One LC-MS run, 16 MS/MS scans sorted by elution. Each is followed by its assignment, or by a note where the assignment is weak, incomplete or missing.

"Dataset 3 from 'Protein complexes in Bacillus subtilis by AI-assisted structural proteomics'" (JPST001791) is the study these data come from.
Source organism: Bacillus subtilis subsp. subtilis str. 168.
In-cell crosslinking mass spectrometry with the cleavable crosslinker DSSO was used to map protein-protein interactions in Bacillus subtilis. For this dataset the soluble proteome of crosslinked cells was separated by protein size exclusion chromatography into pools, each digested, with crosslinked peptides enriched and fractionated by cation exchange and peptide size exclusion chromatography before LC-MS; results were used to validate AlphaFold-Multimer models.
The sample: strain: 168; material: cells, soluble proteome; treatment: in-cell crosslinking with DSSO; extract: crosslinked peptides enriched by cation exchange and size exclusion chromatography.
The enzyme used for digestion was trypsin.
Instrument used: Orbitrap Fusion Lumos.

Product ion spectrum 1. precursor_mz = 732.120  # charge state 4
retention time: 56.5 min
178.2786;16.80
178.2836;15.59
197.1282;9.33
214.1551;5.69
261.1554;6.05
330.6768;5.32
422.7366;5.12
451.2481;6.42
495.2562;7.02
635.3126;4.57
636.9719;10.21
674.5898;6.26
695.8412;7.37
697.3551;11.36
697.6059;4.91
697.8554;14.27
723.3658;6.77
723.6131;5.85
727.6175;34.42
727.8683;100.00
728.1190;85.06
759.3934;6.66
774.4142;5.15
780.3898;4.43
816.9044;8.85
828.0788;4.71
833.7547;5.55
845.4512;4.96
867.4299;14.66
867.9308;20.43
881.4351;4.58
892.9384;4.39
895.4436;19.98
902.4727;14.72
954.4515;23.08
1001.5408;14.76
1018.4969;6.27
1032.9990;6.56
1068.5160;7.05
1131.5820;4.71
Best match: QIGELHLAGVC[+71.0371]TDIC[+71.0371]VLHTAVDAYNK (90%)
Annotation: precursor-NH3 4+ at 727.8683, precursor-NH3 4+ 13C at 728.1190, precursor-H2O 4+ at 727.6175, y16 2+ at 954.4515, y15 2+ 13C at 867.9308, y24 3+ at 895.4436, b10-NH3 at 1001.5408, b9-NH3 at 902.4727, y15 2+ at 867.4299, y14 2+ at 816.9044, b13-H2O 2+ at 695.8412, y4 at 495.2562, y13 2+ at 759.3934, b9-H2O 2+ at 451.2481, y9 at 1018.4969, y2 at 261.1554, a2 at 214.1551, b6-H2O 2+ at 330.6768, b7-NH3 at 774.4142, b8-H2O 2+ at 422.7366, b8-NH3 at 845.4512, y10 at 1131.5820, y8 at 881.4351, y7 at 780.3898

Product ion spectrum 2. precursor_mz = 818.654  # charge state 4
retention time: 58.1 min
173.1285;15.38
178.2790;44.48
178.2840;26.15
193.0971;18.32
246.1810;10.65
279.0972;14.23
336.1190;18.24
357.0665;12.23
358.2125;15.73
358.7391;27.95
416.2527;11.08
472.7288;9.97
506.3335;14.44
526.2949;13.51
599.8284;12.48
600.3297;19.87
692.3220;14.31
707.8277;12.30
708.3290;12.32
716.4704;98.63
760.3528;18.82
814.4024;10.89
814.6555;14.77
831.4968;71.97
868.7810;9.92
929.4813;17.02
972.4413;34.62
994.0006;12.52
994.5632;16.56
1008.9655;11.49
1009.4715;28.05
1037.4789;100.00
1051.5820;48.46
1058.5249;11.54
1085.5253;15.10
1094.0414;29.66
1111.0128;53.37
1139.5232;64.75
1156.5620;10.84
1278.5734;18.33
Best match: TVEGHVEGYIAEEPRGEYGFGYDPIFIVK (90%)
Elemental formula: C152H219N35O46
Matched intensity: 83%
Cleavages seen: 13 of 28
Stretches of unproven order: T1-Y9, P14-Y18, P24-I25, F26-I27, V28-K29
Annotation: b19 2+ at 1037.4789, y6 at 716.4704, y7 at 831.4968, b21 2+ at 1139.5232, b20 2+ at 1111.0128, y9 at 1051.5820, b9 at 972.4413, y19 2+ at 1094.0414, b27 3+ at 1009.4715, y6 2+ at 358.7391, b23 2+ at 1278.5734, int. GYD at 336.1190, y16 2+ at 929.4813, y8 at 994.5632, int. PIF at 358.2125, a2 at 173.1285, b10 at 1085.5253, precursor-NH3 4+ 13C at 814.6555, y4 at 506.3335, int. YD at 279.0972, y9 2+ at 526.2949, y17 2+ at 994.0006, y10 2+ at 599.8284, b13 2+ 13C at 708.3290, b13 2+ at 707.8277, y18 2+ at 1058.5249, b18 2+ at 1008.9655, y7 2+ at 416.2527, precursor-NH3 4+ at 814.4024, b11 at 1156.5620, y2 at 246.1810

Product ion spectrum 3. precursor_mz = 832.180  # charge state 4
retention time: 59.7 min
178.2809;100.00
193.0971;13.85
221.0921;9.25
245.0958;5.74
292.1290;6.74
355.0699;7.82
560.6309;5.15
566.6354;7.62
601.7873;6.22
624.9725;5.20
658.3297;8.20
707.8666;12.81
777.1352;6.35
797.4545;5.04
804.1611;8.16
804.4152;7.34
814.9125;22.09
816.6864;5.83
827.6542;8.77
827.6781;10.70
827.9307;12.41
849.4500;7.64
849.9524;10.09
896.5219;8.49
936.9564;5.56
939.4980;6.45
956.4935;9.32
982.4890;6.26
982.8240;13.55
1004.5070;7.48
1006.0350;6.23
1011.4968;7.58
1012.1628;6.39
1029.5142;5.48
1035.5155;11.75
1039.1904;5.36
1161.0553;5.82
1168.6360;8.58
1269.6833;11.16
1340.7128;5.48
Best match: LPSDVEEREFIVVDPM(ox)LATGGSAVEAIHSLK (90%)
Elemental formula: C146H237N37O49S
Matched intensity: 38%
Cleavages seen: 11 of 30
Stretches of unproven order: L1-P2, S3-F10, V13-D14, P15-M16, G20-A23, E25-K31
Annotation: b14 2+ at 814.9125, b12 2+ at 707.8666, precursor-NH3 4+ at 827.9307, y13 at 1269.6833, precursor-H2O 4+ at 827.6781, y17 2+ 13C at 849.9524, y19 2+ at 956.4935, y12 at 1168.6360, y8 at 896.5219, b11 2+ at 658.3297, y17 2+ at 849.4500, y17 3+ at 566.6354, y20 2+ at 1006.0350, b10 2+ at 601.7873, b16 2+ at 936.9564, y14 at 1340.7128, y29 3+ at 1039.1904, y7 at 797.4545

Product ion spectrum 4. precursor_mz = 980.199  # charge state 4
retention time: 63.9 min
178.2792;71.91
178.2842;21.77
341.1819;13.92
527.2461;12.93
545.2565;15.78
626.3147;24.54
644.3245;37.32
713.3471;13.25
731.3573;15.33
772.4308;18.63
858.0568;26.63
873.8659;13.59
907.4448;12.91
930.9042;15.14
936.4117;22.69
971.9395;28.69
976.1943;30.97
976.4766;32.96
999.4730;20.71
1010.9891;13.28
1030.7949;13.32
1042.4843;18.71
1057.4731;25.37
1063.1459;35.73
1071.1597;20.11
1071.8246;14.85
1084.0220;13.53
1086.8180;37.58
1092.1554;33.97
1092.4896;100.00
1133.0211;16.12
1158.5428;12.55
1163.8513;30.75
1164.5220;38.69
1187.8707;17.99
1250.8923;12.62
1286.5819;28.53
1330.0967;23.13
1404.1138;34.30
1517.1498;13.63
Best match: GLSTADVSPNGIM(ox)SPFDESM(ox)TSLNLYHNGIDFYHR (90%)
Elemental formula: C170H253N45O58S2
Matched intensity: 50%
Cleavages seen: 11 of 34
Stretches of unproven order: G1-D6, N10-G11, I12-M13, P15-F16, D17-E18, S19-Y26, H27-N28, G29-R35
Annotation: y28 3+ 13C at 1092.4896, y19 2+ at 1164.5220, b7 at 644.3245, y27 3+ at 1063.1459, y28 3+ at 1092.1554, y21 2+ at 1286.5819, y21 3+ at 858.0568, b7-H2O at 626.3147, y22 2+ at 1330.0967, b11 at 999.4730, y17 2+ at 1042.4843, b6 at 545.2565, b8 at 731.3573, b4-H2O at 341.1819, y26 3+ at 1030.7949, b8-H2O at 713.3471, b6-H2O at 527.2461, y7 at 907.4448, y9 at 1158.5428

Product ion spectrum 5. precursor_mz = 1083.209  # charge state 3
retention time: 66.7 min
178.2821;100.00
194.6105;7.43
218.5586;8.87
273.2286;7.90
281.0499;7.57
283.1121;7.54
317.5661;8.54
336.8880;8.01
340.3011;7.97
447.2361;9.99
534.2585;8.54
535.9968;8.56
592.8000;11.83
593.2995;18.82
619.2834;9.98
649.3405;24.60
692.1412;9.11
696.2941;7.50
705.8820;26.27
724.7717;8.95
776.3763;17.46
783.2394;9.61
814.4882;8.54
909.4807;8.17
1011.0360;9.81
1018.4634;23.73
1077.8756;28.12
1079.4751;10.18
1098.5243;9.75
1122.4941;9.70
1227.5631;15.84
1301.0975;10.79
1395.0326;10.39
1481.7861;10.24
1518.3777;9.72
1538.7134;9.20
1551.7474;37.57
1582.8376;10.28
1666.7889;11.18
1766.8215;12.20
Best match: RLQDDQVTEVILATNPNIEGEATAMYISR (90%)
Elemental formula: C138H227N39O49S
Matched intensity: 33%
Cleavages seen: 8 of 28
Stretches of unproven order: R1-V10, P16-I18, G20-R29
Annotation: y14 at 1551.7474, b12 2+ at 705.8820, b11 2+ at 649.3405, y14 2+ at 776.3763, y11 at 1227.5631, y16 at 1766.8215, b10 2+ at 592.8000, b14 at 1582.8376, b13 at 1481.7861, b18 2+ at 1011.0360, y10 at 1098.5243, b9-H2O 2+ at 534.2585

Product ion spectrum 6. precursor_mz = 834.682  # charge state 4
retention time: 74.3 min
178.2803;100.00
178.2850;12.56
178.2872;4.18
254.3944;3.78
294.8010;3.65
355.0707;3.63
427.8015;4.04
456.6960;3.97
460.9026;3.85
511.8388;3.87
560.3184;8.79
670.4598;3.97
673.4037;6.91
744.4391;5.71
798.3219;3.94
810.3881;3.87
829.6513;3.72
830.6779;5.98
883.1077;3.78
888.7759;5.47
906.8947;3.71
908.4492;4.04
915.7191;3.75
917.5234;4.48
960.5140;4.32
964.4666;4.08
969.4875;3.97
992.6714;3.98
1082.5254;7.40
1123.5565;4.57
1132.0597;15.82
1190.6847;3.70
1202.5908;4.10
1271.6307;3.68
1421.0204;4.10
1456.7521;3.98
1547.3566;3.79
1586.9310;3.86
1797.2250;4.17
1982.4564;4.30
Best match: EIIDQTSHYGANNYHPLPIVISEALGAWVK (60%); or something else (40%)
Annotation: b20 2+ at 1132.0597, y5 at 560.3184, b19 2+ at 1082.5254, y6 at 673.4037, y7 at 744.4391, b20-NH3 2+ at 1123.5565, y9 at 960.5140

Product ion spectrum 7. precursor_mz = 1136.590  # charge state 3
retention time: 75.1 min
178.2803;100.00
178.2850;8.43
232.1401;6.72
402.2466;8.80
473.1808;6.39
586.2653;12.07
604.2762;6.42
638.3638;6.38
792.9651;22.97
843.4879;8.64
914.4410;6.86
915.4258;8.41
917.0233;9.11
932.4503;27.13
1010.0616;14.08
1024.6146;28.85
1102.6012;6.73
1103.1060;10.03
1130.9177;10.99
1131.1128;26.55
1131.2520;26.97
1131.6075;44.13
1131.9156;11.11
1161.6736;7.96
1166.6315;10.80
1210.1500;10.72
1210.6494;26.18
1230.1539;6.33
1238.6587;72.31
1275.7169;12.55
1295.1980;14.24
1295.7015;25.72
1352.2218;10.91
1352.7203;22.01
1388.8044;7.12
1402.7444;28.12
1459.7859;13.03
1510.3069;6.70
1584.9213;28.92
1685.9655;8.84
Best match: GASC[+71.0371]TITNIGSAGGQWFTPVINHPEVAILGIGR (90%)
Annotation: y24 2+ at 1238.6587, y21 2+ 13C at 1131.6075, y15 at 1584.9213, y10 at 1024.6146, y27 2+ at 1402.7444, b9 at 932.4503, precursor-NH3 3+ 13C at 1131.2520, y21 2+ at 1131.1128, y23 2+ 13C at 1210.6494, y25 2+ 13C at 1295.7015, y15 2+ at 792.9651, y26 2+ 13C at 1352.7203, y25 2+ at 1295.1980, y18 2+ at 1010.0616, y12 at 1275.7169, b6-H2O at 586.2653, precursor-NH3 3+ at 1130.9177, y26 2+ at 1352.2218, y22 2+ at 1166.6315, y23 2+ at 1210.1500, y20 2+ 13C at 1103.1060, y17 2+ at 917.0233, y16 at 1685.9655, y4 at 402.2466, y16 2+ at 843.4879, b9-NH3 at 915.4258, y11 at 1161.6736, y13 at 1388.8044, b9-H2O at 914.4410, y20 2+ at 1102.6012, y2 at 232.1401, b6 at 604.2762, b5-H2O at 473.1808, y12 2+ at 638.3638, y24-NH3 2+ at 1230.1539

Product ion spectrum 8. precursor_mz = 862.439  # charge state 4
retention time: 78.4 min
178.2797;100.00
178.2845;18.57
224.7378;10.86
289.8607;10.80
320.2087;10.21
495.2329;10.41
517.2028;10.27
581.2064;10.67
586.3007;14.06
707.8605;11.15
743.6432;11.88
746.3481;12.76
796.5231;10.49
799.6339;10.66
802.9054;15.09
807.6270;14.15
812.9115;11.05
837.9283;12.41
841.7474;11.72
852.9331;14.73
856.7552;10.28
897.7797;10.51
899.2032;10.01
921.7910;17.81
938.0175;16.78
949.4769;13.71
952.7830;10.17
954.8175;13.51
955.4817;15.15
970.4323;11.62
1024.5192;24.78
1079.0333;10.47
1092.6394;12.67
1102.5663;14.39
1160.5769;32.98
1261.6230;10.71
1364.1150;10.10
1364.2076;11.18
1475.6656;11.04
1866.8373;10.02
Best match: AGAC[+71.0371]LVVAGLMADGVTEITGLEHIDRGYSSLEK (60%); or something else (40%)
Annotation: y18 2+ at 1024.5192, y15 2+ at 852.9331, y20 2+ at 1102.5663, b6 at 586.3007, y25 3+ at 897.7797

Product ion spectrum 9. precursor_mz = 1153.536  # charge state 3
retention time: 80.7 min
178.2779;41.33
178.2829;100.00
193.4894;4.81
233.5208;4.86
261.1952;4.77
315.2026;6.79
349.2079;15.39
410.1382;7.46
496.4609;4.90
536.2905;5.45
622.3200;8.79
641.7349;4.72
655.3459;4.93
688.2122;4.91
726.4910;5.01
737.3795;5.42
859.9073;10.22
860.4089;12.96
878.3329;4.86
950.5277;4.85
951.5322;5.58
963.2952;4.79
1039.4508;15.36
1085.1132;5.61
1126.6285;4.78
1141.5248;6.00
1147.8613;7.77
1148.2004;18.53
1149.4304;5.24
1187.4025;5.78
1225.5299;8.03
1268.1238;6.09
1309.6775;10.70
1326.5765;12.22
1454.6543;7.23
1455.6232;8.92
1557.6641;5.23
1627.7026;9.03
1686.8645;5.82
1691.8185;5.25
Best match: GSILLISHEPDFYMDIATETWNC[+71.0371]ESWTTK (90%)
Annotation: precursor-NH3 3+ 13C at 1148.2004, y3 at 349.2079, y8 at 1039.4508, b15 2+ 13C at 860.4089, y10 at 1326.5765, b12 at 1309.6775, b15 2+ at 859.9073, y13 at 1627.7026, y11 at 1455.6232, y5 at 622.3200, y9 at 1225.5299, precursor-NH3 3+ at 1147.8613, int. YMD at 410.1382, b9 13C at 951.5322, b12 2+ at 655.3459, b9 at 950.5277

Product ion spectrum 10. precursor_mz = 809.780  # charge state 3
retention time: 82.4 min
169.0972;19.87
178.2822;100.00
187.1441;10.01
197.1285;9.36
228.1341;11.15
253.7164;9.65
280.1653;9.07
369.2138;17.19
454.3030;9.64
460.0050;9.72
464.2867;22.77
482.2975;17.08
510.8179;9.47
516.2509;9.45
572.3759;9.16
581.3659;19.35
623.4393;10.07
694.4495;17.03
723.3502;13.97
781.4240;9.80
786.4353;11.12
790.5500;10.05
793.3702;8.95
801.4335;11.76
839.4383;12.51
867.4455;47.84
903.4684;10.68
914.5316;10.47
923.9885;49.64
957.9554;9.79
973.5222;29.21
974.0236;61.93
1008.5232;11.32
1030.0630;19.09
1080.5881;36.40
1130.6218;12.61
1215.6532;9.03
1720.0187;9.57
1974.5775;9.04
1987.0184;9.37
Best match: APVTLVIGDLSFYHDLNGLLAAK (90%)
Elemental formula: C113H179N27O32
Matched intensity: 57%
Cleavages seen: 9 of 22
Stretches of unproven order: A1-P2, G8-D9, L10-H14, D15-N17, G18-K23
Annotation: y18 2+ 13C at 974.0236, y17 2+ at 923.9885, y16 2+ at 867.4455, y20 2+ at 1080.5881, y18 2+ at 973.5222, b5-H2O at 464.2867, b2 at 169.0972, b6 at 581.3659, y19 2+ at 1030.0630, b4 at 369.2138, b5 at 482.2975, b7 at 694.4495, int. LN at 228.1341, y9 at 914.5316, y14 2+ at 781.4240, a5 at 454.3030, int. PV at 197.1285, y6 at 572.3759

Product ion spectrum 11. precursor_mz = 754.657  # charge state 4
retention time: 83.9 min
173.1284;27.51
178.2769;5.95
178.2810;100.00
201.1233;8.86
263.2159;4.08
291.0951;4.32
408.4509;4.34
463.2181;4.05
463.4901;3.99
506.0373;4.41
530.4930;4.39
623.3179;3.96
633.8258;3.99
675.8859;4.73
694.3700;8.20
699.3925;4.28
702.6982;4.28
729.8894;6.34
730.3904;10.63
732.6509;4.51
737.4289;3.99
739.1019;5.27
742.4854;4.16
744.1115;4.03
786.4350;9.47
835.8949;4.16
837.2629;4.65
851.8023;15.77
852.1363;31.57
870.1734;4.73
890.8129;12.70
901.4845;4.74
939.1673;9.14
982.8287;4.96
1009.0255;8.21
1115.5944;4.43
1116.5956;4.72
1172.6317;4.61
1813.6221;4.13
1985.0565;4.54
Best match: SIFDPLLTIDVTELAGLDDLHHPSGVIK (90%)
Elemental formula: C137H219N33O43
Matched intensity: 39%
Cleavages seen: 7 of 27
Stretches of unproven order: S1-I2, F3-D4, P5-L7, T8-D10, V11-L14, G16-H21, H22-K28
Annotation: y24 3+ 13C at 852.1363, a2 at 173.1284, y24 3+ at 851.8023, y14 2+ 13C at 730.3904, b7 at 786.4350, y26 3+ at 939.1673, b2 at 201.1233, y13 2+ at 694.3700, y14 2+ at 729.8894, b10 13C at 1116.5956, b10 at 1115.5944, b4 at 463.2181, y7 at 737.4289

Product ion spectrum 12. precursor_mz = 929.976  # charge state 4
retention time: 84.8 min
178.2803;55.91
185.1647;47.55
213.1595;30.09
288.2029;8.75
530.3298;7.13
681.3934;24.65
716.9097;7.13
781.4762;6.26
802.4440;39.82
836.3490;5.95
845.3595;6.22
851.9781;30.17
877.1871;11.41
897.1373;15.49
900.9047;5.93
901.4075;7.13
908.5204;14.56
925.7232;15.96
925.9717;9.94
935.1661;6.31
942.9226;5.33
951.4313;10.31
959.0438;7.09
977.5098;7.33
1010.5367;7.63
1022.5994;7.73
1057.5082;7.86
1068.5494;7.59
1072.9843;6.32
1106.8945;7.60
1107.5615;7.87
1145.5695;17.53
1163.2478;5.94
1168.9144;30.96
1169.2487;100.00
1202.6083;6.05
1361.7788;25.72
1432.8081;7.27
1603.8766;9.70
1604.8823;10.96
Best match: LVADDC[+71.0371]VEIRQEDQDTLVGNAPELIEHLLEIR (90%)
Annotation: y30 3+ 13C at 1169.2487, a2 at 185.1647, y14 2+ at 802.4440, y30 3+ at 1168.9144, y15 2+ at 851.9781, b2 at 213.1595, y11 at 1361.7788, y11 2+ at 681.3934, precursor-NH3 4+ at 925.7232, y16 2+ at 908.5204, y14 13C at 1604.8823, b16 2+ at 951.4313, precursor-NH3 4+ 13C at 925.9717, y14 at 1603.8766, y2 at 288.2029, b18 2+ at 1057.5082, y8 at 1022.5994, y26 3+ at 1010.5367, y28 3+ at 1106.8945, y27 3+ at 1068.5494, y25 3+ at 977.5098, y12 at 1432.8081, b15 2+ 13C at 901.4075, y4 at 530.3298, y12 2+ at 716.9097, y17 2+ at 959.0438, b15 2+ at 900.9047, b16-NH3 2+ at 942.9226

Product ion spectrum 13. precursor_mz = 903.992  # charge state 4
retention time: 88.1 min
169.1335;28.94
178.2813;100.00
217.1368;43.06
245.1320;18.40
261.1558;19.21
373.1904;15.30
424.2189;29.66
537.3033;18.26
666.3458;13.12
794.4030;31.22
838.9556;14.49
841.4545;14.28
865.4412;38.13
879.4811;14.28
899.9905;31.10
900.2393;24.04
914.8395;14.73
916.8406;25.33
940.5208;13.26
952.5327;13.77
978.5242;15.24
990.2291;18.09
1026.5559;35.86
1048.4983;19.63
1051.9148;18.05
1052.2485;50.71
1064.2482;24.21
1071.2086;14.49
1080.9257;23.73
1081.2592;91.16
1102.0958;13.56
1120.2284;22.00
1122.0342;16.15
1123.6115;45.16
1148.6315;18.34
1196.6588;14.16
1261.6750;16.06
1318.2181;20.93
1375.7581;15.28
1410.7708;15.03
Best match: LMQSGEIINLILRDEAIHGVYVGLLAQEIYNK (90%)
Elemental formula: C163H266N42O48S
Matched intensity: 53%
Cleavages seen: 13 of 31
Stretches of unproven order: L1-M2, G5-V20, Y21-V22, N31-K32
Annotation: y28 3+ 13C at 1052.2485, y30 3+ at 1123.6115, a2 at 217.1368, y7 at 865.4412, y6 at 794.4030, y16-H2O 2+ at 899.9905, y3 at 424.2189, b25 3+ at 916.8406, y29 3+ at 1080.9257, b24 2+ at 1318.2181, y2 at 261.1558, b2 at 245.1320, y10 at 1148.6315, y4 at 537.3033, y28 3+ at 1051.9148, b23 2+ at 1261.6750, b3 at 373.1904, y8 at 978.5242, y12 at 1410.7708, b23 3+ at 841.4545, b20 2+ at 1102.0958, b26 3+ at 940.5208, y5 at 666.3458

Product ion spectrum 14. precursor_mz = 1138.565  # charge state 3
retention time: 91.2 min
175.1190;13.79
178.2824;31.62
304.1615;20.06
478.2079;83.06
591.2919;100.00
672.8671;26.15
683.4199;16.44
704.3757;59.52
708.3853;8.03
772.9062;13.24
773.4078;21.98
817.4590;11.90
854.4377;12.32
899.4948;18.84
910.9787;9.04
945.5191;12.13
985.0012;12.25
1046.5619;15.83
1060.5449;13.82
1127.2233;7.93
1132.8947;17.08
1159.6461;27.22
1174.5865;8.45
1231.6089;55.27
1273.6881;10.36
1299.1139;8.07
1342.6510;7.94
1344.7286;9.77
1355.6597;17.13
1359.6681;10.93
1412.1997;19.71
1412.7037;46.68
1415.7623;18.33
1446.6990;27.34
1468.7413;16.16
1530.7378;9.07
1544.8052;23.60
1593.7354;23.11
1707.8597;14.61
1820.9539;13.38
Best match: RGLAATISEFINAAEYIM[+15.9949]SQGNDQIILC[+71.0371]ER (90%)
Annotation: y4 at 591.2919, y3 at 478.2079, y5 at 704.3757, y10 at 1231.6089, b26 2+ 13C at 1412.7037, y12 at 1446.6990, b11 at 1159.6461, b13 2+ at 672.8671, b15 at 1544.8052, y13 at 1593.7354, b15 2+ 13C at 773.4078, y2 at 304.1615, b26 2+ at 1412.1997, b9 at 899.4948, b14 at 1415.7623, b25 2+ at 1355.6597, precursor-NH3 3+ at 1132.8947, b7 at 683.4199, b27 2+ at 1468.7413, b10 at 1046.5619, b16 at 1707.8597, y8 at 1060.5449, y1 at 175.1190, b17 at 1820.9539, b15 2+ at 772.9062, b16 2+ at 854.4377, y7 at 945.5191, y6 at 817.4590, y11 at 1359.6681, b12 at 1273.6881, b13 at 1344.7286, b17 2+ at 910.9787, y9 at 1174.5865, b24 2+ at 1299.1139, b14 2+ at 708.3853, y11-NH3 at 1342.6510

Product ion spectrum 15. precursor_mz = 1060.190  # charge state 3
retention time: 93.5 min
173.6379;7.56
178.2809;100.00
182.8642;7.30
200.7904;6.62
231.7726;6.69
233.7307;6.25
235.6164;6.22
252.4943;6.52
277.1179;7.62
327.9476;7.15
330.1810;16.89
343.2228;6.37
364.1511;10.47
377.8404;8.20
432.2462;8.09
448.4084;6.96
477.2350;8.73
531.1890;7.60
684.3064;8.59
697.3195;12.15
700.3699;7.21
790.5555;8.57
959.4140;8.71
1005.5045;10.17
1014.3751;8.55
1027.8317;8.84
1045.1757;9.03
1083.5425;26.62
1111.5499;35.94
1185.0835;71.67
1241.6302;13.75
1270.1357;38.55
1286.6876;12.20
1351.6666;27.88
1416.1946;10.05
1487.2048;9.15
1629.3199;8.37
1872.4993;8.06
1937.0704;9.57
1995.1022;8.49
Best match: ISFEYGLFGGVNDQVEHAEELADLLEGVK (90%)
Elemental formula: C143H216N34O48
Matched intensity: 46%
Cleavages seen: 8 of 28
Stretches of unproven order: I1-F3, G9-H17, A18-L25, E26-K29
Annotation: y22 2+ at 1185.0835, y24 2+ at 1270.1357, y21 2+ at 1111.5499, y25 2+ at 1351.6666, b3-H2O at 330.1810, y23 2+ at 1241.6302, y12 at 1286.6876, b6 at 697.3195, int. SFE at 364.1511, y26 2+ at 1416.1946, b4 at 477.2350, y4 at 432.2462, int. FE at 277.1179

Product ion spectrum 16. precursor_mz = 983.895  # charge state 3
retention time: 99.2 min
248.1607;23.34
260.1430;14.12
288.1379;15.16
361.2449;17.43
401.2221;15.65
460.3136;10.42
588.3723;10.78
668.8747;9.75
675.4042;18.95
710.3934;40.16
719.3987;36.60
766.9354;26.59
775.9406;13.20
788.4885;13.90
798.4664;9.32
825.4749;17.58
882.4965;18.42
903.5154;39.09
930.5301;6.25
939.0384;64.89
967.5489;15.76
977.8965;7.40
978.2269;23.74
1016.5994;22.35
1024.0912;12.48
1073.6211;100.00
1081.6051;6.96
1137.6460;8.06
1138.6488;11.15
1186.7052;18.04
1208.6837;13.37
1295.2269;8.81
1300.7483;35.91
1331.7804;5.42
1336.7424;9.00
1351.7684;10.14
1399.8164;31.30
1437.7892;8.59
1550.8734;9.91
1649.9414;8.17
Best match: C[+71.0371]LLAGIRPEIAQTIVNLGIDLSQVITK (90%)
Annotation: y10 at 1073.6211, b17 2+ at 939.0384, b13-H2O 2+ at 710.3934, y8 at 903.5154, b13 2+ at 719.3987, y12 at 1300.7483, y13 at 1399.8164, b14-H2O 2+ at 766.9354, precursor-NH3 3+ at 978.2269, y2 at 248.1607, y9 at 1016.5994, y6 at 675.4042, b16 2+ at 882.4965, y11 at 1186.7052, b15 2+ at 825.4749, y3 at 361.2449, b18 2+ at 967.5489, b3 at 401.2221, b2 at 288.1379, a2 at 260.1430, y7 at 788.4885, b11 at 1208.6837, b14 2+ at 775.9406, b19 2+ at 1024.0912, b10 13C at 1138.6488, y5 at 588.3723, y4 at 460.3136, b25 2+ at 1351.7684, b14 at 1550.8734, b12 2+ at 668.8747, b7 at 798.4664, b12 at 1336.7424, b24 2+ at 1295.2269, b13 at 1437.7892, b15 at 1649.9414, b10 at 1137.6460, precursor-H2O 3+ at 977.8965, b20 2+ at 1081.6051, b17-NH3 2+ at 930.5301, y25 2+ at 1331.7804